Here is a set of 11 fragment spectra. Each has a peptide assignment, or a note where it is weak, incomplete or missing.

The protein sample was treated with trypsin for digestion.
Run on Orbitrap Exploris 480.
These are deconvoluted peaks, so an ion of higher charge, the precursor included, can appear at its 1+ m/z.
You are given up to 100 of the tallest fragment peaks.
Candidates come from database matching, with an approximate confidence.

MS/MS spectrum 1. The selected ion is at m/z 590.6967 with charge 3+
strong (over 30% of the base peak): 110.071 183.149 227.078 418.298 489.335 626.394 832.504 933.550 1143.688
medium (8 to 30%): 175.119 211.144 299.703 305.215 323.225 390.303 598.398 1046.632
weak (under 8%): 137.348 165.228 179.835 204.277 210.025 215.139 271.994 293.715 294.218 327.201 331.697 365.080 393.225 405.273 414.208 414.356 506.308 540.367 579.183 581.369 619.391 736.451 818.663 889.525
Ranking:
#1 (+304.21)-IAHPLTGGVILFAR as its M+1 isotope [confident, 99%]
Modifications: a TMTpro tag on the N-terminus; Elemental formula: C77[13C]7H138N20[15N]2O19; Backbone bonds with an ion: 10 of 13
Ions assigned:
933.55,y9
626.39,b3
489.34,b2
110.07,H immonium
1143.69,y11
183.15,internal PL-CO
418.30,b1
832.50,y8
1046.63,y10
598.40,a3
175.12,y1
390.30,a1
211.14,internal PL
305.22,whole tag
393.23,y3
506.31,y4
619.39,y5
215.14,internal LT
327.20,internal GGVI

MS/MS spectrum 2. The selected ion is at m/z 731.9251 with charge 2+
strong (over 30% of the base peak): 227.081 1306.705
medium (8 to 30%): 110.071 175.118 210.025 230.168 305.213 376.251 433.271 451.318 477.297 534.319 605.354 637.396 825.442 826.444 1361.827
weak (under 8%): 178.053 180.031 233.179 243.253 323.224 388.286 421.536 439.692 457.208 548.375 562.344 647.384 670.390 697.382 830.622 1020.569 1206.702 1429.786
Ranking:
#1 (+304.21)-ATGYQWK(+304.21) as its M+1 isotope [confident, 99%]
Modifications: a TMTpro tag on the N-terminus and a TMTpro tag on K7; Elemental formula: C56[13C]14H106N12[15N]4O17; Backbone bonds with an ion: 6 of 6
Ions assigned:
637.40,y2
534.32,b3
305.21,whole tag
451.32,y1
376.25,b1
826.44,b5 13C
825.44,b5
477.30,b2
697.38,b4

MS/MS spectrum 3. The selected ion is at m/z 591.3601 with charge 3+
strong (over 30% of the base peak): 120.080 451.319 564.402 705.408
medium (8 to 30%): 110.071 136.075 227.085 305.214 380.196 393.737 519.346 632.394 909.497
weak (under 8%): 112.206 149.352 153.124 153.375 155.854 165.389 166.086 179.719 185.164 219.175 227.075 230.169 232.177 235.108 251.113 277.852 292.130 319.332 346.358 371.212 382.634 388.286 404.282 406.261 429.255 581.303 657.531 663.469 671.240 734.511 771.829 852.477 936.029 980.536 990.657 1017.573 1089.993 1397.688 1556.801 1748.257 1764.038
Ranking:
#1 (+304.21)-TLADFGAQVIK(+304.21) as its M+1 isotope [confident, 99%]
Modifications: a TMTpro tag on the N-terminus and a TMTpro tag on K11; Elemental formula: C69[13C]14H137N15[15N]4O22; Backbone bonds with an ion: 9 of 10
Ions assigned:
451.32,y1
120.08,F immonium
705.41,b4
564.40,y2
909.50,b6
305.21,whole tag
519.35,b2
406.26,b1
980.54,b7
663.47,y3
852.48,b5

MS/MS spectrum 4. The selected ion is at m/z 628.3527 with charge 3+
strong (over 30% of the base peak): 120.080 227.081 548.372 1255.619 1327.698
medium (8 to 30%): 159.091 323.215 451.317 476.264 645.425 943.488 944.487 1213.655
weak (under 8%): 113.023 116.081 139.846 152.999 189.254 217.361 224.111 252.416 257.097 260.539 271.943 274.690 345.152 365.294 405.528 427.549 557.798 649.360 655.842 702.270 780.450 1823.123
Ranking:
#1 (+304.21)-QFSFEFFPPK(+304.21) as its M+1 isotope [leaning, 65%]
Ions assigned:
120.08,F immonium
548.37,y2
944.49,b5 13C
645.43,y3
451.32,y1
323.22,y3++
943.49,b5
649.36,b3-H2O
274.69,y2++

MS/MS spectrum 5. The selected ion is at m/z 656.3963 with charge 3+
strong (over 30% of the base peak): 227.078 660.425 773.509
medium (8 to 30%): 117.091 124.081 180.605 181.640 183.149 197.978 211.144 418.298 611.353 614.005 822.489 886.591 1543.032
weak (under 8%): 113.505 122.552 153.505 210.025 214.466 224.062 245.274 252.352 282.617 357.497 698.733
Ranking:
#1 (+304.21)-LLEILVC(+57.02)PLC(+57.02)K(+304.21) as its M+1 isotope [confident, 99%]
Modifications: a TMTpro tag on the N-terminus, carbamidomethylation on C7, carbamidomethylation on C10 and a TMTpro tag on K11; Elemental formula: C77[13C]14H158N16[15N]4O22S2; Backbone bonds with an ion: 5 of 10
Ions assigned:
773.51,b4
660.43,b3
611.35,y2
886.59,b5
418.30,b1

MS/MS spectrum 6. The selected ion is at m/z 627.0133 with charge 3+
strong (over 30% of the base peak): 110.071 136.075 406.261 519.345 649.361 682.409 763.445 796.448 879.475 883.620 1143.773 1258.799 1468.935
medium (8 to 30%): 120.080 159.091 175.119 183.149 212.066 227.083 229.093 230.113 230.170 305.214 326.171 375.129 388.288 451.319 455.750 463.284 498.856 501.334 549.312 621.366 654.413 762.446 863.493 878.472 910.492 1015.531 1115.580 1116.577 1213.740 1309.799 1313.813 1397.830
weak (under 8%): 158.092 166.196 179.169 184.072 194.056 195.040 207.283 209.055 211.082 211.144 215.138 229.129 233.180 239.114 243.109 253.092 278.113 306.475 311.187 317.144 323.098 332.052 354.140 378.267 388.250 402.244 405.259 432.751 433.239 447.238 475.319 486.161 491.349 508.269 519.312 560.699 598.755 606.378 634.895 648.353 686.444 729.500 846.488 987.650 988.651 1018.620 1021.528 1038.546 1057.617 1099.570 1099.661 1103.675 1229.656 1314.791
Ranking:
#1 (+304.21)-TGWITHDLTFGVAR as its M+1 isotope [confident, 99%]
Modifications: a TMTpro tag on the N-terminus; Elemental formula: C80[13C]7H133N21[15N]2O23; Backbone bonds with an ion: 10 of 13
Ions assigned:
649.36,b3
110.07,H immonium
406.26,b1
763.45,y7
879.48,y8 13C
1015.53,y9
1116.58,y10
878.47,y8
621.37,a3
120.08,F immonium
175.12,y1
463.28,b2
762.45,b4
305.21,whole tag
1115.58,b7
863.49,b5
549.31,y5
159.09,W immonium
508.27,y9++
229.13,y2-NH3
354.14,internal THD
378.27,a1
402.24,y4
1229.66,y11
158.09,y1-NH3

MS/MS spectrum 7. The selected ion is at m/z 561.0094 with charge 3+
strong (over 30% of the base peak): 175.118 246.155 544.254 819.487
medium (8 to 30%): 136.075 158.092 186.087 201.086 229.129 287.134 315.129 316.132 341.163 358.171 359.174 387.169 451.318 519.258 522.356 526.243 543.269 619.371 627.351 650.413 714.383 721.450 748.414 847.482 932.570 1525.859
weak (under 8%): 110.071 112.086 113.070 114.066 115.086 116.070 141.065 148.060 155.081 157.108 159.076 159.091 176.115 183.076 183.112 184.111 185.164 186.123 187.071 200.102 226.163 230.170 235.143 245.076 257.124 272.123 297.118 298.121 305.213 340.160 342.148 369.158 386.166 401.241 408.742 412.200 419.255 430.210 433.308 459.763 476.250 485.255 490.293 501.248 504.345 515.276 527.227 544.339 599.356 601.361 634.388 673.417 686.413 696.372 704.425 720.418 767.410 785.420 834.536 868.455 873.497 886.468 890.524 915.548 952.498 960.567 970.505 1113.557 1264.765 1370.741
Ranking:
#1 K(+304.21)AEDVIAQAK(+304.21) [leaning, 80%]
#2 K(+304.21)ADEVIAQAK(+304.21) [doubtful, 10%]
Ions assigned for the leading candidate:
819.49,a5
522.36,y2
451.32,y1
721.45,y4
847.48,b5
748.41,b4
932.57,a6
650.41,y3
504.35,b2
305.21,whole tag
433.31,y1-H2O
960.57,b6
834.54,y5
226.16,y1++
704.43,y4-NH3
720.42,a4

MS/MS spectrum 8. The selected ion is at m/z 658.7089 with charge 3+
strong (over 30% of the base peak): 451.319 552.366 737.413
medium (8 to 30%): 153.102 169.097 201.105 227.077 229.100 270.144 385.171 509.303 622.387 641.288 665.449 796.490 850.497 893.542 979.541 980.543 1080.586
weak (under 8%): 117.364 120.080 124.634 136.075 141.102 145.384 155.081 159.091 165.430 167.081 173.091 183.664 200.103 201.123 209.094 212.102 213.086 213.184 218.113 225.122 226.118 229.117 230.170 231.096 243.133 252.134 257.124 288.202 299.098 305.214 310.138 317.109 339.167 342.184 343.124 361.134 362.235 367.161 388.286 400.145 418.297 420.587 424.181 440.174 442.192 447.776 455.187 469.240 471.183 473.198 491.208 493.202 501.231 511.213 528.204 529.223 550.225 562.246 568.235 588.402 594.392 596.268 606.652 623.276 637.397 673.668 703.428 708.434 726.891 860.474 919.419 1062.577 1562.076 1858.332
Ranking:
#1 (+304.21)-GFIDIETPMLTK(+304.21) as its M+1 isotope [fairly confident, 90%]
Modifications: a TMTpro tag on the N-terminus and a TMTpro tag on K12; Elemental formula: C78[13C]14H151N15[15N]4O25S; Backbone bonds with an ion: 11 of 11
Ions assigned:
737.41,b4
552.37,y2
451.32,y1
665.45,y3
850.50,b5
201.11,internal PM-CO
893.54,y5
622.39,b3
229.10,internal PM
509.30,b2
980.54,b6 13C
1080.59,b7
796.49,y4
979.54,b6
305.21,whole tag
120.08,F immonium
1062.58,b7-H2O
213.09,internal ET-H2O
229.12,internal ID
342.18,internal PML
362.24,b1
225.12,internal IE-H2O
201.12,internal ID-CO
231.10,internal ET
594.39,a3
243.13,internal IE

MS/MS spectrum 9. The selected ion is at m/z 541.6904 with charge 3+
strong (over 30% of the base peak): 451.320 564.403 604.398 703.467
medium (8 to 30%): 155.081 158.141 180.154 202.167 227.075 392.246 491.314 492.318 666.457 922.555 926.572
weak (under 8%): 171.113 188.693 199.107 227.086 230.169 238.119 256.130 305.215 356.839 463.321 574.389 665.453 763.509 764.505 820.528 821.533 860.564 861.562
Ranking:
#1 (+304.21)-SVIVVGPTLK(+304.21) as its M+2 isotope [confident, 99%]
Modifications: a TMTpro tag on the N-terminus and a TMTpro tag on K10; Elemental formula: C63[13C]14H135N13[15N]4O19; Backbone bonds with an ion: 7 of 9
Ions assigned:
604.40,b3
703.47,b4
451.32,y1
564.40,y2
491.31,b2
666.46,y3 13C
392.25,b1
155.08,internal GP
463.32,a2
305.22,whole tag
199.11,internal PT
238.12,internal GPT-H2O
171.11,internal PT-CO
665.45,y3
256.13,internal GPT

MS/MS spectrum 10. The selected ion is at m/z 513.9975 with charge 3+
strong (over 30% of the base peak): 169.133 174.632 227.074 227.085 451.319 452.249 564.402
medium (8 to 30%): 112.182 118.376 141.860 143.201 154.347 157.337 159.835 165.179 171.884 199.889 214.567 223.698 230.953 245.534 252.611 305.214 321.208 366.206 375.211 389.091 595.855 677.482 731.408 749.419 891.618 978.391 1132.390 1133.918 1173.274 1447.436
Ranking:
#1 (+304.21)-M(+15.99)PVTILLK(+304.21) as its M+1 isotope [fairly confident, 90%]
Modifications: a TMTpro tag on the N-terminus, oxidation on M1 and a TMTpro tag on K8; Elemental formula: C59[13C]14H129N11[15N]4O17S; Backbone bonds with an ion: 6 of 7
Ions assigned:
452.25,b1
451.32,y1
564.40,y2
305.21,whole tag
749.42,b4
731.41,b4-H2O
677.48,y3
891.62,y5

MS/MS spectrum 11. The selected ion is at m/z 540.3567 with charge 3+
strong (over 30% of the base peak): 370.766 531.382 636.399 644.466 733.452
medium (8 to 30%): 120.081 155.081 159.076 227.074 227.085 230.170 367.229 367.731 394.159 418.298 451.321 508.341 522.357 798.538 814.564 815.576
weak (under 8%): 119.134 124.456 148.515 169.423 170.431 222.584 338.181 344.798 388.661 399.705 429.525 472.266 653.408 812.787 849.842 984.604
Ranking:
#1 (+304.21)-LILLGAPGAGK(+304.21) as its M+1 isotope [confident, 99%]
Modifications: a TMTpro tag on the N-terminus and a TMTpro tag on K11; Elemental formula: C63[13C]14H134N14[15N]4O18; Backbone bonds with an ion: 8 of 10
Ions assigned:
644.47,b3
531.38,b2
636.40,y4
733.45,y5
418.30,b1
155.08,internal PG
367.73,y5++ 13C
508.34,y2
367.23,y5++
451.32,y1
814.56,b5